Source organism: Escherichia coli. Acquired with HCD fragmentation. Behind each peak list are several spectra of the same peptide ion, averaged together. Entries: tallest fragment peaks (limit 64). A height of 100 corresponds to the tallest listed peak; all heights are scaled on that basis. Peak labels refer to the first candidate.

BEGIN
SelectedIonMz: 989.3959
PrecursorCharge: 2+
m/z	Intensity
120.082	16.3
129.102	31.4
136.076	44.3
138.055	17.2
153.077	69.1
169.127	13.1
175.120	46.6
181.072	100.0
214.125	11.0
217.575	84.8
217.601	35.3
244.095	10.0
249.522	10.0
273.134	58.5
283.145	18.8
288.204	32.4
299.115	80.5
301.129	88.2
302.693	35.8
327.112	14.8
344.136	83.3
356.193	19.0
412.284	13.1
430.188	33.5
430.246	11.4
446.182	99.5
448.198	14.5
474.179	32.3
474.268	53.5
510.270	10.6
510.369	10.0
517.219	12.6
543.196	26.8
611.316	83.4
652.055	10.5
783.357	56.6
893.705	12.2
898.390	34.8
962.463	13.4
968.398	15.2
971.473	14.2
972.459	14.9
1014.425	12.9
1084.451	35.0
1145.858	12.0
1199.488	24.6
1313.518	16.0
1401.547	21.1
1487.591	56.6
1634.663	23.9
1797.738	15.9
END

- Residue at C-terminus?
  Residue: arginine (R).

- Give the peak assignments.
  y1 +R	175.120
y4 +TYA	510.270
y5 +T	611.316
y7 +GD	783.357
y8 +D	898.390
y10 +AD	1084.451
y11 +D	1199.488
y12 +N	1313.518
y14 +SS	1487.591
y15 +F	1634.663
y16 +Y	1797.738
b1 +[Carbamyl]-H	181.072
b2 +Y	344.136
a1	153.077
imm F	120.082
imm Y	136.076

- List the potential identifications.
  [Carbamyl]-HYFSSNDADDGDTTYAR 99%

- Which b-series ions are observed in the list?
  b1 and b2.

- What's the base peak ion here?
  m/z 181.072 is labelled b1, which refers to the first residue (H), charge 1+.

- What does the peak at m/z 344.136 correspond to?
  The signal at m/z 344.136 corresponds to b2, namely the first 2 residues (HY), charge 1+.

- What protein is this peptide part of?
  Putative outer membrane porin protein NmpC (nmpC, P21420), residues 44 to 60.